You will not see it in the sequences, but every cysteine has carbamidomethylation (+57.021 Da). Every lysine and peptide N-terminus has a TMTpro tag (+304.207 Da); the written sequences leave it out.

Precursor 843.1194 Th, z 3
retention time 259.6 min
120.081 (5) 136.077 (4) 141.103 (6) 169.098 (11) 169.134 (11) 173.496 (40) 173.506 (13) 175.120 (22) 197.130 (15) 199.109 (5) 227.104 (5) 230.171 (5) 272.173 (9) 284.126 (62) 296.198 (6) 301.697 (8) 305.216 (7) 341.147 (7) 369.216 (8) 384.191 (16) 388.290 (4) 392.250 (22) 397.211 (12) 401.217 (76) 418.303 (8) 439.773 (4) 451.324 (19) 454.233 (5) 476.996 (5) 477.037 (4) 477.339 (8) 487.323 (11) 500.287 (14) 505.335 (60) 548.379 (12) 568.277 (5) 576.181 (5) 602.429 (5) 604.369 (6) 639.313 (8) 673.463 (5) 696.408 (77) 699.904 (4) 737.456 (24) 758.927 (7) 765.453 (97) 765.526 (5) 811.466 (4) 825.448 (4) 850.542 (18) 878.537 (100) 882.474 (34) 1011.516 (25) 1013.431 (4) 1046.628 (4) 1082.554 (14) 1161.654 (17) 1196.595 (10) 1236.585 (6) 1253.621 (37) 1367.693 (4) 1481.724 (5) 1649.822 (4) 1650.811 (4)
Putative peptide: SLPYLPADIGNAEGEPVVPER (near certain, 99%)
Chemical formula: C107[13C]7H180N26[15N]2O36
Precursor mass error: +2.9 ppm
Backbone bonds with an ion: 16 of 20
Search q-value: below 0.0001
Protein's organism: Mus musculus
Measured neutral mass: 2526.336 Da
Labelled peaks:
ion	m/z
immonium Y	136.077
int(PA-CO)	141.103
int(PA)	169.098
int(PV-CO)	169.134
y1	175.120
int(PV)	197.130
int(EP-CO)	199.109
int(EP)	227.104
int(PAD)	284.126
int(PVV)	296.198
whole tag	305.216
y3-NH3	384.191
b1	392.250
int(LPAD)	397.211
y3	401.217
int(PADIG)	454.233
a2	477.339
b2-H2O	487.323
y4	500.287
b2	505.335
int(PADIGN)	568.277
y6	696.408
a4	737.456
b4	765.453
y7	825.448
a5	850.542
b5	878.537
y8	882.474
y9	1011.516
b7	1046.628
y10	1082.554
b8	1161.654
y11	1196.595
y12-NH3	1236.585
y12	1253.621
y14	1481.724
y16	1649.822

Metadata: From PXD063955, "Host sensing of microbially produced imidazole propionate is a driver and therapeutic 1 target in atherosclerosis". Sample source (organism): Mus musculus. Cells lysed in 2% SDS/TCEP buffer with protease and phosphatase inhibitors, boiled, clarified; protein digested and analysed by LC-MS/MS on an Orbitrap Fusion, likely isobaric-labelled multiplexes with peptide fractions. Enzyme used for proteolysis: trypsin. Acquisition: HCD on Orbitrap Fusion.